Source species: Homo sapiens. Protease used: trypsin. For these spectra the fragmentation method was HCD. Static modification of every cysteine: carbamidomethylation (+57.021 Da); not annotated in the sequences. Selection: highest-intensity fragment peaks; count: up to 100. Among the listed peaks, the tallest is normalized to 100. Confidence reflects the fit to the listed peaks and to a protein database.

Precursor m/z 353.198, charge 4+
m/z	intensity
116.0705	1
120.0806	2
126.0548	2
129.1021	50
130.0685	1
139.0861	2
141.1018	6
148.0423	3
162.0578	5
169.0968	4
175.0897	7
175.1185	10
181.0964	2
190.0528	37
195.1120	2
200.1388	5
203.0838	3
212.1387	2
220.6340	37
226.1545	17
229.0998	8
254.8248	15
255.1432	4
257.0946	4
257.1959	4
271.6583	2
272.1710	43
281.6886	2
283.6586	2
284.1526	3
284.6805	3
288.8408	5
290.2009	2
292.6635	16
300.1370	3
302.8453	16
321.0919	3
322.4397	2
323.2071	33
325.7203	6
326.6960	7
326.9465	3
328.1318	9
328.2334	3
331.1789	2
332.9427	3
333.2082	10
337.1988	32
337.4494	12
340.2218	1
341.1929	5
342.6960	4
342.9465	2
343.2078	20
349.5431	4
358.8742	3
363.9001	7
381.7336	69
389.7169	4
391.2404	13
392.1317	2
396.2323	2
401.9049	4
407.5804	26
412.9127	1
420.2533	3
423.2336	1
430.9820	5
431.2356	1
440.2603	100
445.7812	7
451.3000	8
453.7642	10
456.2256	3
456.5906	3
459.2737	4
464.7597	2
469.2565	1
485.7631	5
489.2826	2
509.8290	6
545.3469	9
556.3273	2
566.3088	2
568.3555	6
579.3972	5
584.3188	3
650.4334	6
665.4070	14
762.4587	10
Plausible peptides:
- (ac)-M(ox)MAKKPPKPAPR, 80%
- (ac)-MM(ox)AKKPPKPAPR, 20%
Taxon: Homo sapiens
Fragment assignments (best match):
175.1185	y(1)
272.1710	y(2)
343.2078	y(3)
440.2603	y(4)
220.6340	y(4)++
568.3555	y(5)
284.6805	y(5)++
665.4070	y(6)
333.2082	y(6)++
762.4587	y(7)
381.7336	y(7)++
254.8248	y(7)+++
445.7812	y(8)++
509.8290	y(9)++
340.2218	y(9)+++
545.3469	y(10)++
363.9001	y(10)+++
407.5804	y(11)+++
190.0528	b(1)
321.0919	b(2)
392.1317	b(3)
485.7631	b(8)++
255.1432	y(2)-NH3
423.2336	y(4)-NH3
257.0946	b(2)-CH4SO
328.1318	b(3)-CH4SO
456.2256	b(4)-CH4SO
584.3188	b(5)-CH4SO
162.0578	a(1)
337.1988	precursor-CH4SO++++
141.1018	int. PA-CO
169.0968	int. PA
175.0897	int. MA-CO
195.1120	int. PP
200.1388	int. AK
203.0838	int. MA
226.1545	int. KP
257.1959	int. KK
323.2071	int. KPP
328.2334	int. AKK
331.1789	int. MAK
451.3000	int. KKPP
459.2737	int. MAKK
337.4494	precursor-CH4SO++++ M+1